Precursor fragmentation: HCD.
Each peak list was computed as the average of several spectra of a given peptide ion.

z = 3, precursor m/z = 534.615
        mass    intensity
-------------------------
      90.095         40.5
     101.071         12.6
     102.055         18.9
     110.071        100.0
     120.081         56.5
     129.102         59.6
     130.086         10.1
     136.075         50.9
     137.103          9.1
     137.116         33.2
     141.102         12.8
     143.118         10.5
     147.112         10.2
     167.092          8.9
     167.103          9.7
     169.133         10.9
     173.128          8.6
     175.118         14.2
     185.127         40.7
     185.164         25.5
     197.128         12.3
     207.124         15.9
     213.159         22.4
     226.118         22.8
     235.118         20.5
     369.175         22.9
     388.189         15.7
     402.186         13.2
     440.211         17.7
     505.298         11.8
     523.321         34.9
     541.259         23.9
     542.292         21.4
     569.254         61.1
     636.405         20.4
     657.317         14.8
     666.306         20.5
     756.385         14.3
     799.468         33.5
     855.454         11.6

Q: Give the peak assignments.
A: y1+ +R[Label:13C(6)15N(4)] at 185.127, y4+ +PQL at 523.321, y5+ +L at 636.405, y6+ +Y at 799.468, b3+ +R[Label:13C(6)15N(4)]SD at 369.175, b4+ +A at 440.211, b5+ +E at 569.254, b6+ +P at 666.306, b7++ +H at 402.186, a5+ at 541.259, internal PH-CO at 207.124, internal PQ at 226.118, internal PH at 235.118, immonium Q at 101.071, immonium E at 102.055, immonium H at 110.071, immonium Y at 136.075

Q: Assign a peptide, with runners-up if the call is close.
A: R[Label:13C(6)15N(4)]SDAEPHYLPQLR[Label:13C(6)15N(4)] [0.99]